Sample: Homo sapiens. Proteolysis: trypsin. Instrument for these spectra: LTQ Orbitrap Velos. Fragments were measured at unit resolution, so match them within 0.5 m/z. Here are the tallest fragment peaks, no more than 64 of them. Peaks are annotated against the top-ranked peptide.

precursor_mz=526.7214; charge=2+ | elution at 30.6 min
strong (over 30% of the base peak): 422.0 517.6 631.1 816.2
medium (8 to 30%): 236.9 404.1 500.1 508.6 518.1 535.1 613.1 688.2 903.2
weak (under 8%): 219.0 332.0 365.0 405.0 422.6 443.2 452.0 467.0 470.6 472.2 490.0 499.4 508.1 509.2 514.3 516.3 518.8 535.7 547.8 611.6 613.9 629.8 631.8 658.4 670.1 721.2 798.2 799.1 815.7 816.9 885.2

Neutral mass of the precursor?
1051.428 Da, obtained as 2 × (m/z − 1.00728).

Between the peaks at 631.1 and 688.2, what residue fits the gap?
Spacing 57.1 -> glycine (G), residue mass 57.0.

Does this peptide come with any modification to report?
No reportable modification.

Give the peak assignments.
236.9 [y2]; 365.0 [y3]; 422.0 [y4]; 535.1 [y5]; 721.2 [y6]; 631.1 [b5]; 688.2 [b6]; 816.2 [b7]; 903.2 [b8]; 404.1 [y4-18]; 500.1 [b4-18]; 613.1 [b5-18]; 798.2 [b7-18]; 490.0 [a4]; 517.6 [prec-18^2]

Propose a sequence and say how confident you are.
ESDWLGQSM
P(correct): 0.99
Runners-up: none found

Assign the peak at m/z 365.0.
m/z: 365.0 | Ion: y3 | Description: the last 3 residues (QSM), charge 1+

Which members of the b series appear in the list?
b5, b6, b7 and b8.

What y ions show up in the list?
y2, y3, y4, y5 and y6.

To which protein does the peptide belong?
Immunoglobulin heavy constant mu (IGHM, P01871), residues 186 to 194.